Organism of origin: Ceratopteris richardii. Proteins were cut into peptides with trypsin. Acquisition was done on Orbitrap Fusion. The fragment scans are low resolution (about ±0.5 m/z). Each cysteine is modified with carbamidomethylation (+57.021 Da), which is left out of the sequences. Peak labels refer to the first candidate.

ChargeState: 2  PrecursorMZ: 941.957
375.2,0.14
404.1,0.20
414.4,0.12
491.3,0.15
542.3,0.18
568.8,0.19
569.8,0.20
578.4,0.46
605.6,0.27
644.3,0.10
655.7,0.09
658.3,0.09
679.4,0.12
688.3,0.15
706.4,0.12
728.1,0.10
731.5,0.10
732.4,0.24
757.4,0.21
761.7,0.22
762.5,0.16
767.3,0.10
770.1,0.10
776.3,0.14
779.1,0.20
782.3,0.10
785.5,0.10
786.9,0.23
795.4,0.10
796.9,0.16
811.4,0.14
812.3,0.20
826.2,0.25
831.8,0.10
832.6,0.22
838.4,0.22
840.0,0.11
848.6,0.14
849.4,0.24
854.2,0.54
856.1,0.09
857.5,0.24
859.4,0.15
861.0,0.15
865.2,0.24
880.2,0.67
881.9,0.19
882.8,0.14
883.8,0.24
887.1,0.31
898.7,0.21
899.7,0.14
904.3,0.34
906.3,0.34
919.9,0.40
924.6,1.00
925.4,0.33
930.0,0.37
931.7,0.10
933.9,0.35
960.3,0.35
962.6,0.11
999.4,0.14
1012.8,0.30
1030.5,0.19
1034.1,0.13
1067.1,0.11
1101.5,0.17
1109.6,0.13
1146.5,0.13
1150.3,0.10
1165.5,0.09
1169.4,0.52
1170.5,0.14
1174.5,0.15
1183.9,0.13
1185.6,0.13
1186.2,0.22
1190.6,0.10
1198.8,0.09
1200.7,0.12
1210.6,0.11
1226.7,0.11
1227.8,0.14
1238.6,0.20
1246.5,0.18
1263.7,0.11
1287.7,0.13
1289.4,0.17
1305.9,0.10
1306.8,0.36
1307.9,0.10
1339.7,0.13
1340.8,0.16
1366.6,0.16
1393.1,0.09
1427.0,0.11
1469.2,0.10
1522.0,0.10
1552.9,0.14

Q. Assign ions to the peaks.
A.
404.1 → y4
491.3 → y5 +S
578.4 → y6 +S
849.4 → y9 +SAL
962.6 → y10 +L
1109.6 → y11 +F
1238.6 → y12 +E
1366.6 → y13 +Q
757.4 → b7-NH3
904.3 → b8-NH3
1174.5 → b11-H2O
933.9 → p-NH3 2+

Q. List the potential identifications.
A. DVNSTQEFLSALSSAGEK (prob. 99%)

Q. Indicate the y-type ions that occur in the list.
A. y4, y5, y6, y9, y10, y11, y12 and y13.